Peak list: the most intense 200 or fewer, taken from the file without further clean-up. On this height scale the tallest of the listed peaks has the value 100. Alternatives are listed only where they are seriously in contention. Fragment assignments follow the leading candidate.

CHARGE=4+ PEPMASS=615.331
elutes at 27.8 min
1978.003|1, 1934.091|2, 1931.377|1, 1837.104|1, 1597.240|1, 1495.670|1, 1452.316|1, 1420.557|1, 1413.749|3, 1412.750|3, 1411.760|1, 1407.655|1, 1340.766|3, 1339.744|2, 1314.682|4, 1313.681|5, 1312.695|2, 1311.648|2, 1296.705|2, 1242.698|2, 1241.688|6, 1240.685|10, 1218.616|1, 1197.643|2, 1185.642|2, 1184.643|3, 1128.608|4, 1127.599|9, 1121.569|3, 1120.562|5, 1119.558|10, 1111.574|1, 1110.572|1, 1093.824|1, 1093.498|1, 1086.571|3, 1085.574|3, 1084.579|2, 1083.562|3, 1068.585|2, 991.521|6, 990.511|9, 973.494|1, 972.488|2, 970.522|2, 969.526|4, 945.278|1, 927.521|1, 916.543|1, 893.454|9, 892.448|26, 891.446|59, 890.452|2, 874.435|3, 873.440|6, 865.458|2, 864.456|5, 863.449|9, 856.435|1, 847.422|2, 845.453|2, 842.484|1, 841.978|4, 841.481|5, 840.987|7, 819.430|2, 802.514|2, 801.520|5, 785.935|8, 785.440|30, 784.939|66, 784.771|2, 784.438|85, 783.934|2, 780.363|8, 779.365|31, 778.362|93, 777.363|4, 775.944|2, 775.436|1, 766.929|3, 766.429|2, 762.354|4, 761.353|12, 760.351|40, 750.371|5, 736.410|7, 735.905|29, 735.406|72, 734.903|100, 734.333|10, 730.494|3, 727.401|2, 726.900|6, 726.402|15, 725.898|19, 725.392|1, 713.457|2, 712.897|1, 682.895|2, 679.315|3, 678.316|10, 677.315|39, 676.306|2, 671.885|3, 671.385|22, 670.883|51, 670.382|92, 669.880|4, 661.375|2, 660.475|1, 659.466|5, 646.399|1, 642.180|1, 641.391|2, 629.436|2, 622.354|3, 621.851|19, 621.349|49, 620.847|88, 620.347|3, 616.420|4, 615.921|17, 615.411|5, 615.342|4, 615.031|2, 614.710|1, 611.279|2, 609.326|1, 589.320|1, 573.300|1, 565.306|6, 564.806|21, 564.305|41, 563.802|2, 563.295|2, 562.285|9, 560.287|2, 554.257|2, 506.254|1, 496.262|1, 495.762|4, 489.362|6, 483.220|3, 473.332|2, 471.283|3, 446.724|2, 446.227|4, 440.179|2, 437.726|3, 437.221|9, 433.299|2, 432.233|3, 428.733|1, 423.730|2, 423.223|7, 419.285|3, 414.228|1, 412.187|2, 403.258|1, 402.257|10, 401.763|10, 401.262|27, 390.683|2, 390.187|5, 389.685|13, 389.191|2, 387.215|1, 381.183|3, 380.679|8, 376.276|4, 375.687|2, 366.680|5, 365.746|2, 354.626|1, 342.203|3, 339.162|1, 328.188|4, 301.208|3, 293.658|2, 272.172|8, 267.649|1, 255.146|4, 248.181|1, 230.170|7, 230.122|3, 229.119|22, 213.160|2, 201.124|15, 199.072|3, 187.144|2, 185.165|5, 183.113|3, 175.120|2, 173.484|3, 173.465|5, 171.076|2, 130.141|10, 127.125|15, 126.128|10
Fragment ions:
  175.120 y1 +R
  272.172 y2 +P
  629.436 y3 +K(tmt)
  365.746 y4++ +T
  801.520 y5 +A
  401.262 y5++
  916.543 y6 +D
  1127.599 y9 +N(-nh3)GG
  564.305 y9++
  1240.685 y10 +L
  620.847 y10++
  414.228 y10+++
  1339.744 y11 +V
  670.382 y11++
  734.903 y12++ +E
  784.438 y13++ +V
  840.987 y14++ +I
  301.208 b1 +(tmt)-A
  402.257 b2 +T
  562.285 b3 +C(cam)
  677.315 b4 +D
  778.362 b5 +T
  891.446 b6 +I
  990.511 b7 +V
  1119.558 b8 +E
  1218.616 b9 +V
  255.146 y2-NH3
  713.457 y4-NH3
  1110.572 y9-NH3
  661.375 y11-H2O++
  725.898 y12-H2O++
  775.436 y13-H2O++
  760.351 b5-H2O
  873.440 b6-H2O
  1085.574 b17-NH3++
  750.371 a5
  863.449 a6
  185.165 internal IV-CO
  201.124 internal VE-CO
  213.160 internal IV
  229.119 internal VE
  328.188 internal VEV
  342.203 internal IVE
  230.170 whole tag
  126.128 tag reporter
  127.125 tag reporter
  130.141 tag reporter
  230.122 internal VE iso1
  401.763 y5++ iso1
  403.258 b2 iso1
  564.806 y9++ iso1
  565.306 y9++ iso2
  621.349 y10++ iso1
  621.851 y10++ iso2
  622.354 y10++ iso3
  670.883 y11++ iso1
  671.385 y11++ iso2
  671.885 y11++ iso3
  678.316 b4 iso1
  679.315 b4 iso2
  726.402 y12-H2O++ iso1
  726.900 y12-H2O++ iso2
  727.401 y12-H2O++ iso3
  735.406 y12++ iso1
  735.905 y12++ iso2
  736.410 y12++ iso3
  761.353 b5-H2O iso1
  762.354 b5-H2O iso2
  775.944 y13-H2O++ iso1
  779.365 b5 iso1
  780.363 b5 iso2
  784.939 y13++ iso1
  785.440 y13++ iso2
  785.935 y13++ iso3
  841.481 y14++ iso1
  841.978 y14++ iso2
  842.484 y14++ iso3
  864.456 a6 iso1
  865.458 a6 iso2
  874.435 b6-H2O iso1
  892.448 b6 iso1
  893.454 b6 iso2
  991.521 b7 iso1
  1111.574 y9-NH3 iso1
  1120.562 b8 iso1
  1121.569 b8 iso2
  1128.608 y9 iso1
  1241.688 y10 iso1
  1242.698 y10 iso2
First choice: (tmt)-ATC(cam)DTIVEVLN(-nh3)GGDATK(tmt)PR - favoured, 70%
Measured neutral mass: 2457.295 Da

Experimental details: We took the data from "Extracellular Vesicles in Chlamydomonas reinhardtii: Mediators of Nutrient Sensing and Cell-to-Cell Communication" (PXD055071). The sample was taken from Chlamydomonas reinhardtii. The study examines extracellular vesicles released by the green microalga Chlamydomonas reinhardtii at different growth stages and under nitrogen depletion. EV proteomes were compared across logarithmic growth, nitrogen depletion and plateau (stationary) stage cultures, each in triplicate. Sample conditions: material: extracellular vesicles from culture medium. Proteins were digested with trypsin. Fragmentation by HCD; spectra measured on Orbitrap Fusion.